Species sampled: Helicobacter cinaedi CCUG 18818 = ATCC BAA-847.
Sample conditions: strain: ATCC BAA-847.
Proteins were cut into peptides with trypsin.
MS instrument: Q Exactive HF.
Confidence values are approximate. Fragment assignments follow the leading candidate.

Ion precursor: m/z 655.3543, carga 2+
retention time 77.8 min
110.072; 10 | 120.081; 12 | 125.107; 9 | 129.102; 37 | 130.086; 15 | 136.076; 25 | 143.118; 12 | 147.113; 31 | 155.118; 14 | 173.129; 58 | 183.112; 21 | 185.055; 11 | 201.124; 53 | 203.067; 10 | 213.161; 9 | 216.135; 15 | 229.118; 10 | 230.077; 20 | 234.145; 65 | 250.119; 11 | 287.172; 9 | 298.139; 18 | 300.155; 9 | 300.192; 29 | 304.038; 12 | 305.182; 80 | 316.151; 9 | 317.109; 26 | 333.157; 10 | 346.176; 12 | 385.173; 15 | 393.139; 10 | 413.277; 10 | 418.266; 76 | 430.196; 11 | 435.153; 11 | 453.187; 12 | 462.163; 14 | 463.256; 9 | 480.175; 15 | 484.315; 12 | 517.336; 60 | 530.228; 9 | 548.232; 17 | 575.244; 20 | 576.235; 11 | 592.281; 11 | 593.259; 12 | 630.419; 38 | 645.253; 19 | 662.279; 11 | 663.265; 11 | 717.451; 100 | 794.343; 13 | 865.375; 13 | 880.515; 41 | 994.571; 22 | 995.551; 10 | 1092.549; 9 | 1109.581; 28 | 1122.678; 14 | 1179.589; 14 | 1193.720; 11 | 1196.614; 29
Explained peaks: y1 (147.113); y2 (234.145); y3 (305.182); y4 (418.266); y5 (517.336); y6 (630.419); y7 (717.451); y8 (880.515); y10 (1109.581); y11 (1196.614); b2 (201.124); b3 (316.151); b4 (430.196); b5 (593.259); y1-H2O (129.102); y1-NH3 (130.086); y2-H2O (216.135); y3-H2O (287.172); y10-NH3 (1092.549); y11-NH3 (1179.589); b2-H2O (183.112); b3-H2O (298.139); b5-H2O (575.244); b5-NH3 (576.235); b6-H2O (662.279); b6-NH3 (663.265); a2 (173.129); int. SD-H2O (185.055); int. SD (203.067); int. IV (213.161); int. DN (230.077); int. SIV (300.192); int. SDN (317.109); int. DNY (393.139); int. SIVI (413.277); int. YSIV (463.256); int. SDNY (480.175); imm. Y (136.076)
Best candidate: LSDNYSIVIASK
ID confidence: 0.99
Also possible: none
Monoisotopic mass: 1308.6925 Da | Matched intensity: 77% | Bond coverage: 11 of 11 | Neutral mass: 1308.694 Da